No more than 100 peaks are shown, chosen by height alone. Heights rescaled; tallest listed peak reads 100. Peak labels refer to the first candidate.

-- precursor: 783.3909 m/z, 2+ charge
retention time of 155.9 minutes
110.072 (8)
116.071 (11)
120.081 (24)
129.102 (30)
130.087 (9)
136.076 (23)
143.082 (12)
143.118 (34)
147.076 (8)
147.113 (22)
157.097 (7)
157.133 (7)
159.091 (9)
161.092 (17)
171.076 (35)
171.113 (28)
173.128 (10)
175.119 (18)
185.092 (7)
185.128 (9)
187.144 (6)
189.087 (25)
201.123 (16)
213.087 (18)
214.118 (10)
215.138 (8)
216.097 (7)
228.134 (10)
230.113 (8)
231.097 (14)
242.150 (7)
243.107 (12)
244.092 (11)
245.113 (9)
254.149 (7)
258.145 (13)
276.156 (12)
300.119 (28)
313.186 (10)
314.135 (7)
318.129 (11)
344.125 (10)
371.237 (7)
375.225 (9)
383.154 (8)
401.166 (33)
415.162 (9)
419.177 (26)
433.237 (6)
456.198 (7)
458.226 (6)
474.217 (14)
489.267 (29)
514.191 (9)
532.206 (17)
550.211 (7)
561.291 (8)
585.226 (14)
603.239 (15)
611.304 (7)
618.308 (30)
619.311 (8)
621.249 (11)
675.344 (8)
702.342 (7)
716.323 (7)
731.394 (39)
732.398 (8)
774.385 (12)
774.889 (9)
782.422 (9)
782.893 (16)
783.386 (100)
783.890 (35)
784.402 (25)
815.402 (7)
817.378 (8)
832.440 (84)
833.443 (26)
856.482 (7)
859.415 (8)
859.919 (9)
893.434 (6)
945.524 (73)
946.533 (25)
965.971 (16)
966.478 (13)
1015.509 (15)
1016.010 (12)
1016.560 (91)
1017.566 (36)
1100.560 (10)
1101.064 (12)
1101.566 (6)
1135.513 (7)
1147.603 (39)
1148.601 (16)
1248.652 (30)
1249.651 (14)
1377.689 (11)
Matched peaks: 147.113 is y1; 276.156 is y2; 375.225 is y3; 489.267 is y4; 618.308 is y5; 731.394 is y6; 832.440 is y7; 945.524 is y8; 1016.560 is y9; 1147.603 is y10; 1248.652 is y11; 1377.689 is y12; 189.087 is b2; 318.129 is b3; 419.177 is b4; 550.211 is b5; 621.249 is b6; 129.102 is y1-18; 130.087 is y1-17; 258.145 is y2-18; 171.076 is b2-18; 300.119 is b3-18; 401.166 is b4-18; 532.206 is b5-18; 603.239 is b6-18; 716.323 is b7-18; 817.378 is b8-18; 161.092 is a2; 774.385 is p-18^2+; 783.386 is p^2+; 157.133 is AL-28 internal; 185.128 is AL internal; 187.144 is LT-28 internal; 213.087 is TE-18 internal; 214.118 is NV internal; 215.138 is LT internal; 216.097 is EN-28 internal; 231.097 is TE internal; 244.092 is EN internal; 458.226 is TLEN internal; 619.311 is y5 isotope; 732.398 is y6 isotope; 774.889 is p-18^2+ isotope; 783.890 is p^2+ isotope; 833.443 is y7 isotope; 946.533 is y8 isotope; 1017.566 is y9 isotope; 1148.601 is y10 isotope; 1249.651 is y11 isotope
Likeliest peptide: STETMALTLENVEK
Confidence: confident
Modifications: none
Calculated monoisotopic mass: 1564.7654 Da
Precursor mass error: +1.2 ppm
Share of listed intensity explained: 67%
Bonds covered: 12 of 13
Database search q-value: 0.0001

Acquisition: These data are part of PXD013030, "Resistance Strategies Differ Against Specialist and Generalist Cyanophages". Proteolysis: trypsin. MS instrument: Q Exactive | fragmentation: HCD.